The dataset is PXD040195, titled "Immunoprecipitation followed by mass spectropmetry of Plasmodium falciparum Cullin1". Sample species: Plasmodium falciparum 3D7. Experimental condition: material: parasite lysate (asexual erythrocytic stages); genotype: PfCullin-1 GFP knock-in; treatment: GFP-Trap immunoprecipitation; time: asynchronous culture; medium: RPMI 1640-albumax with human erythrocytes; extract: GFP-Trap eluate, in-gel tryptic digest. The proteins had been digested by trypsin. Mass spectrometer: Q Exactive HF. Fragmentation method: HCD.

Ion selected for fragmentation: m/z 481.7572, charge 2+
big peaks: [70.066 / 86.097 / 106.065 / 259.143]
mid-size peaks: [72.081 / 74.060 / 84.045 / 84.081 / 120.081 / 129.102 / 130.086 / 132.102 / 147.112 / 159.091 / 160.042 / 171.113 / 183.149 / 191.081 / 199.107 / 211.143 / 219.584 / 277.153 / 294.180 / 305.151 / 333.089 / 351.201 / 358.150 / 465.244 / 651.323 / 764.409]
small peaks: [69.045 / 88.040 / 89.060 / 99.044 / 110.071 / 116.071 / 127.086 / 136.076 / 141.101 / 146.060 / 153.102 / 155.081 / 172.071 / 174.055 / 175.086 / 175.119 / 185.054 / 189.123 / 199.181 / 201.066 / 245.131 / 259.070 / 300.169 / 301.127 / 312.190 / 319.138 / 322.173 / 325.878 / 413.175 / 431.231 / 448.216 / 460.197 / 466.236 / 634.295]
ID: TPLWNGFK
ID confidence: high
Next best: n/a
Molecular formula: C47H67N11O11 | Monoisotopic mass: 961.5022 Da | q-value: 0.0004 | From protein: Hypoxanthine phosphoribosyltransferase (PF3D7_1012400, Q8IJS1) | Residues: 178-185 | Species: Plasmodium falciparum | Stretches of unproven order: none
Peak identities:
70.07  imm. P
74.06  a1
84.08  imm. K-NH3
86.10  imm. L/I
120.08  imm. F
129.10  y1-H2O
130.09  y1-NH3
147.11  y1
159.09  imm. W
171.11  a2
172.07  int. NG
183.15  int. PL-CO
199.11  b2
211.14  int. PL
277.15  y2-NH3
294.18  y2
300.17  int. LW
301.13  int. WN
312.19  b3
319.14  int. NGF
351.20  y3
358.15  int. WNG
431.23  y7^2
448.22  y4-NH3
465.24  y4
634.30  y5-NH3
651.32  y5
764.41  y6